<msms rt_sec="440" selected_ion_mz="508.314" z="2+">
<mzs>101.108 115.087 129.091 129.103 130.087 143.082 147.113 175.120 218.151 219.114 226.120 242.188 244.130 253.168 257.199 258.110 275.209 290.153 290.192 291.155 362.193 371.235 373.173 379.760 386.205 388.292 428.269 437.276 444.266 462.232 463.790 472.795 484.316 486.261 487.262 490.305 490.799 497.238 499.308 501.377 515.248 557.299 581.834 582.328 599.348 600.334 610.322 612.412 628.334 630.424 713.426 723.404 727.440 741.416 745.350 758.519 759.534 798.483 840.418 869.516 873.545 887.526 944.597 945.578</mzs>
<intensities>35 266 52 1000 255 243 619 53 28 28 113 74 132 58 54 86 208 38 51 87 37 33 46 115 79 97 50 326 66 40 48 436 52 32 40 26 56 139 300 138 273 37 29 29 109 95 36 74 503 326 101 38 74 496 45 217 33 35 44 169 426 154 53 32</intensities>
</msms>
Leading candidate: AADKEILKK (confident)
Backbone bonds with an ion: 8 of 8
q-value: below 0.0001
Protein match: Coenzyme F420 hydrogenase subunit beta (fruB, Q6LXG6)
Ion assignments: 147.113 -> y1 +K, 275.209 -> y2 +K, 388.292 -> y3 +L, 501.377 -> y4 +I, 630.424 -> y5 +E, 758.519 -> y6 +K, 379.760 -> y6(2+), 873.545 -> y7 +D, 437.276 -> y7(2+), 472.795 -> y8(2+) +A, 143.082 -> b2 +AA, 258.110 -> b3 +D, 386.205 -> b4 +K, 515.248 -> b5 +E, 628.334 -> b6 +I, 741.416 -> b7 +L, 869.516 -> b8 +K, 129.103 -> y1-H2O, 130.087 -> y1-NH3, 257.199 -> y2-H2O, 612.412 -> y5-H2O, 428.269 -> y7-H2O(2+), 463.790 -> y8-H2O(2+), 497.238 -> b5-H2O, 610.322 -> b6-H2O, 723.404 -> b7-H2O, 115.087 -> a2, 600.334 -> a6, 713.426 -> a7, 499.308 -> p-H2O(2+), 242.188 -> internal LK, 244.130 -> internal DK, 373.173 -> internal DKE, 484.316 -> internal KEIL, 486.261 -> internal DKEI, 101.108 -> Imm-K

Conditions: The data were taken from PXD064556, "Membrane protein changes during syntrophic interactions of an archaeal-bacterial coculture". Species in the dataset: Nitratidesulfovibrio vulgaris str. Hildenborough and Methanococcus maripaludis S2. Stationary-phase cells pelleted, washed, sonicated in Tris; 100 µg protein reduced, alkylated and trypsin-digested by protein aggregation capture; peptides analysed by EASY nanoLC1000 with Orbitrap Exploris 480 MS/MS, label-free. Sample details: material: whole cells; medium: CCMA medium, anaerobic, 37 °C; time: stationary phase. Digested with trypsin. Measured on Orbitrap Exploris 480 (HCD).